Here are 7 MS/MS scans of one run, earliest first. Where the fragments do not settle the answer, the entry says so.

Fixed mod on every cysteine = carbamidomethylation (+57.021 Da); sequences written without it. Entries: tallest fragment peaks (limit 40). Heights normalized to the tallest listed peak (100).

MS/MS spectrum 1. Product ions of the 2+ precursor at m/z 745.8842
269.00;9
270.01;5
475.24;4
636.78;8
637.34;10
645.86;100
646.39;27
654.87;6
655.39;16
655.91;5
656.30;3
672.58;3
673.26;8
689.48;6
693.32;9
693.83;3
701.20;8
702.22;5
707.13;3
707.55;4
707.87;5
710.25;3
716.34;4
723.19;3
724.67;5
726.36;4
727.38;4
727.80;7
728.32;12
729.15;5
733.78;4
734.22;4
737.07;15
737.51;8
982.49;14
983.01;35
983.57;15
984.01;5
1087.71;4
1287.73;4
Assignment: AEPNYNLTIRDGK, 99%
Elemental formula: C64H103N19O22
Share of listed intensity explained: 35%
Cleavages seen: 4 of 12
Measured neutral mass: 1489.754 Da
Annotated peaks:
269.00;9 ?
270.01;5 ?
475.24;4 y4
636.78;8 ?
637.34;10 y11-H2O²⁺ or y11-NH3²⁺
645.86;100 y11²⁺
646.39;27 ?
654.87;6 ?
655.39;16 ?
655.91;5 ?
656.30;3 ?
672.58;3 ?
673.26;8 b12²⁺
689.48;6 ?
693.32;9 ?
693.83;3 ?
701.20;8 ?
702.22;5 ?
707.13;3 ?
707.55;4 ?
707.87;5 ?
710.25;3 ?
716.34;4 ?
723.19;3 ?
724.67;5 ?
726.36;4 ?
727.38;4 ?
727.80;7 ?
728.32;12 ?
729.15;5 ?
733.78;4 ?
734.22;4 ?
737.07;15 parent-H2O²⁺
737.51;8 ?
982.49;14 ?
983.01;35 ?
983.57;15 ?
984.01;5 ?
1087.71;4 ?
1287.73;4 b11

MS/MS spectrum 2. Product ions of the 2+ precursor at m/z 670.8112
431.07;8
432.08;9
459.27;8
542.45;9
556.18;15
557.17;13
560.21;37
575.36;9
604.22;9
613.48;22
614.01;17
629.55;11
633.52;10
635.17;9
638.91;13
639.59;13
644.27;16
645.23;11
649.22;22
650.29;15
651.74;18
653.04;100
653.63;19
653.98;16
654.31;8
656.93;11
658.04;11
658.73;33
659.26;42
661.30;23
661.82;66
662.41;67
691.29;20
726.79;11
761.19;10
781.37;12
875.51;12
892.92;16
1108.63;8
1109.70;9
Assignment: CASM(+15.99)AIMTLNGR, 90%
Elemental formula: C52H93N17O18S3
Share of listed intensity explained: 21%
Cleavages seen: 5 of 11
Measured neutral mass: 1339.608 Da
Annotated peaks:
431.07;8 ?
432.08;9 ?
459.27;8 y4
542.45;9 ?
556.18;15 ?
557.17;13 ?
560.21;37 y5
575.36;9 ?
604.22;9 ?
613.48;22 ?
614.01;17 ?
629.55;11 ?
633.52;10 ?
635.17;9 ?
638.91;13 ?
639.59;13 ?
644.27;16 ?
645.23;11 ?
649.22;22 ?
650.29;15 ?
651.74;18 ?
653.04;100 ?
653.63;19 ?
653.98;16 ?
654.31;8 ?
656.93;11 ?
658.04;11 ?
658.73;33 ?
659.26;42 ?
661.30;23 ?
661.82;66 parent-H2O²⁺
662.41;67 ?
691.29;20 y6
726.79;11 ?
761.19;10 ?
781.37;12 b7
875.51;12 y8
892.92;16 ?
1108.63;8 ?
1109.70;9 y10

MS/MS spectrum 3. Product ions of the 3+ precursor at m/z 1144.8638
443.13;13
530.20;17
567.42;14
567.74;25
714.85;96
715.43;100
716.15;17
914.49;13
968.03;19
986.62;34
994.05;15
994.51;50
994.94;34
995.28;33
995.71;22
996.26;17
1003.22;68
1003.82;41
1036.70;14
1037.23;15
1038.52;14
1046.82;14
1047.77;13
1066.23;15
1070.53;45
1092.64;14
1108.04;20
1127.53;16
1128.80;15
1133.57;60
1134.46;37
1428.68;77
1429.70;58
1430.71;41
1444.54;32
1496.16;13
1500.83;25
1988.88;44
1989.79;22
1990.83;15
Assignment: QPPSHPPPGSAPSQQYYNAPPTPPSMYDGPGGR, 60%
Measured neutral mass: 3431.570 Da
Annotated peaks:
443.13;13 y5
530.20;17 b5-NH3
567.42;14 ?
567.74;25 y11²⁺
714.85;96 y14²⁺
715.43;100 ?
716.15;17 ?
914.49;13 ?
968.03;19 ?
986.62;34 ?
994.05;15 b19-H2O²⁺
994.51;50 ?
994.94;34 ?
995.28;33 ?
995.71;22 ?
996.26;17 ?
1003.22;68 b19²⁺
1003.82;41 ?
1036.70;14 y10
1037.23;15 ?
1038.52;14 ?
1046.82;14 ?
1047.77;13 ?
1066.23;15 ?
1070.53;45 ?
1092.64;14 ?
1108.04;20 ?
1127.53;16 ?
1128.80;15 ?
1133.57;60 y11
1134.46;37 y11 M+1
1428.68;77 y14
1429.70;58 y14 M+1
1430.71;41 ?
1444.54;32 ?
1496.16;13 b28²⁺
1500.83;25 ?
1988.88;44 ?
1989.79;22 ?
1990.83;15 ?

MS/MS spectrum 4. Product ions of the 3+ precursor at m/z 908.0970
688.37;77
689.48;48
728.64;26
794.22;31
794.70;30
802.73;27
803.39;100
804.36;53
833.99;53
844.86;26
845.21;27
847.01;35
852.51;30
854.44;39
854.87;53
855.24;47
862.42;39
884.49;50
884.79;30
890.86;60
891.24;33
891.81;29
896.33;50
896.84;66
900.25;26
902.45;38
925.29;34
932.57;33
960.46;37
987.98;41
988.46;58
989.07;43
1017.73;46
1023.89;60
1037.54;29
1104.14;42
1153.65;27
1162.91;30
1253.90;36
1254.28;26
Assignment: SEVDDMALTETGKESNIVDGSGSPGVK, 90%
Elemental formula: C111H184N30O47S
Share of listed intensity explained: 34%
Cleavages seen: 7 of 26
Measured neutral mass: 2721.269 Da
Annotated peaks:
688.37;77 y8
689.48;48 ?
728.64;26 y15-H2O²⁺
794.22;31 ?
794.70;30 ?
802.73;27 ?
803.39;100 y9
804.36;53 y9 M+1
833.99;53 ?
844.86;26 ?
845.21;27 ?
847.01;35 ?
852.51;30 ?
854.44;39 ?
854.87;53 b16²⁺
855.24;47 ?
862.42;39 ?
884.49;50 ?
884.79;30 ?
890.86;60 ?
891.24;33 ?
891.81;29 ?
896.33;50 ?
896.84;66 ?
900.25;26 ?
902.45;38 y10
925.29;34 ?
932.57;33 ?
960.46;37 b18²⁺
987.98;41 ?
988.46;58 y20²⁺
989.07;43 ?
1017.73;46 ?
1023.89;60 y21²⁺
1037.54;29 b20-H2O²⁺
1104.14;42 ?
1153.65;27 ?
1162.91;30 ?
1253.90;36 y25²⁺
1254.28;26 ?

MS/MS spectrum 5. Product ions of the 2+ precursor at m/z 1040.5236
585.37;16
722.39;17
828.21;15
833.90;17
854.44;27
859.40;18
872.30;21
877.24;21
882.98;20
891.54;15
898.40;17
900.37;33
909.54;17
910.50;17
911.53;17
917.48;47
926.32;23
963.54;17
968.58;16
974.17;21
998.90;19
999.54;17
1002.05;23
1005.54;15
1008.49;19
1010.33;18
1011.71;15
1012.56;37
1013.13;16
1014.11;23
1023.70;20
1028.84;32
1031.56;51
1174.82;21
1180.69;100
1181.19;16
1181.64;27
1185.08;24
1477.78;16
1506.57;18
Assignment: EMIQTHCPAPASDIQILR, 60%
Measured neutral mass: 2079.033 Da
Annotated peaks:
585.37;16 b5-H2O
722.39;17 b6-H2O
828.21;15 ?
833.90;17 ?
854.44;27 ?
859.40;18 ?
872.30;21 a7
877.24;21 ?
882.98;20 ?
891.54;15 ?
898.40;17 y8-NH3
900.37;33 b7
909.54;17 ?
910.50;17 ?
911.53;17 ?
917.48;47 ?
926.32;23 ?
963.54;17 ?
968.58;16 ?
974.17;21 ?
998.90;19 ?
999.54;17 ?
1002.05;23 ?
1005.54;15 ?
1008.49;19 ?
1010.33;18 ?
1011.71;15 ?
1012.56;37 y9
1013.13;16 ?
1014.11;23 ?
1023.70;20 ?
1028.84;32 ?
1031.56;51 parent-H2O²⁺
1174.82;21 ?
1180.69;100 y11
1181.19;16 ?
1181.64;27 ?
1185.08;24 ?
1477.78;16 y13
1506.57;18 ?

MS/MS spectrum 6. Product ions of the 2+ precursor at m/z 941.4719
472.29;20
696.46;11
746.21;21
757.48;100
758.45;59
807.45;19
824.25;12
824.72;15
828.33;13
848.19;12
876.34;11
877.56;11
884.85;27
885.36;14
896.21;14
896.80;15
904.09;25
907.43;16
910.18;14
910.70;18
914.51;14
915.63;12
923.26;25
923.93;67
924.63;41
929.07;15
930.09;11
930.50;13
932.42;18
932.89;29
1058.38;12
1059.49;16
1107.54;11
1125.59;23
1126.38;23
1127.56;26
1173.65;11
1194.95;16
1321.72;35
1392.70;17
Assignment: KSQFAFDDSVPSTPLSR, 90%
Elemental formula: C83H128N22O28
Share of listed intensity explained: 37%
Cleavages seen: 6 of 16
Measured neutral mass: 1880.929 Da
Annotated peaks:
472.29;20 y4
696.46;11 y13²⁺
746.21;21 ?
757.48;100 y7
758.45;59 y7 M+1
807.45;19 b7-NH3
824.25;12 b7
824.72;15 ?
828.33;13 ?
848.19;12 ?
876.34;11 ?
877.56;11 y16²⁺
884.85;27 ?
885.36;14 ?
896.21;14 ?
896.80;15 ?
904.09;25 ?
907.43;16 ?
910.18;14 ?
910.70;18 ?
914.51;14 ?
915.63;12 ?
923.26;25 ?
923.93;67 ?
924.63;41 ?
929.07;15 ?
930.09;11 ?
930.50;13 ?
932.42;18 parent-H2O²⁺
932.89;29 ?
1058.38;12 y10
1059.49;16 ?
1107.54;11 b10-H2O
1125.59;23 b10
1126.38;23 ?
1127.56;26 ?
1173.65;11 y11
1194.95;16 ?
1321.72;35 ?
1392.70;17 b13-H2O

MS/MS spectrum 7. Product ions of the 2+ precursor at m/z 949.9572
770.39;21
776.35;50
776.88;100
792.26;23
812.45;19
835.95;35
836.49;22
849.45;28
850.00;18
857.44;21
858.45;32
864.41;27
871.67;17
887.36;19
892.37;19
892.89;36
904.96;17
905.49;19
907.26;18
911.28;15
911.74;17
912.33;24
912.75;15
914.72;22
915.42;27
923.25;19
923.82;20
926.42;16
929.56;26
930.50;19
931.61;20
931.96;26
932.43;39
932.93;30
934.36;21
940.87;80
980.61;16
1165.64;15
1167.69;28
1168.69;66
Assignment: EVFDQDTISSLEKEMK, 60%
Measured neutral mass: 1897.900 Da
Annotated peaks:
770.39;21 ?
776.35;50 ?
776.88;100 ?
792.26;23 ?
812.45;19 ?
835.95;35 y14²⁺
836.49;22 ?
849.45;28 ?
850.00;18 ?
857.44;21 ?
858.45;32 ?
864.41;27 y7
871.67;17 ?
887.36;19 ?
892.37;19 ?
892.89;36 ?
904.96;17 ?
905.49;19 ?
907.26;18 ?
911.28;15 ?
911.74;17 ?
912.33;24 ?
912.75;15 ?
914.72;22 ?
915.42;27 ?
923.25;19 ?
923.82;20 ?
926.42;16 ?
929.56;26 ?
930.50;19 ?
931.61;20 ?
931.96;26 ?
932.43;39 ?
932.93;30 ?
934.36;21 ?
940.87;80 parent-H2O²⁺
980.61;16 ?
1165.64;15 y10
1167.69;28 ?
1168.69;66 ?

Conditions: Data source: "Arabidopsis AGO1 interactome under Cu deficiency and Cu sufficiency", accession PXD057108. Origin (species): Arabidopsis thaliana. Recorded for this sample: strain: Col-0; material: seedlings; time: 12 days growth; extract: Strep-Tactin affinity purification of TST-AGO1 complexes. Cleaved with trypsin. Run on Orbitrap Fusion, fragmented with CID. Fragments were measured at unit resolution, so match them within 0.5 m/z.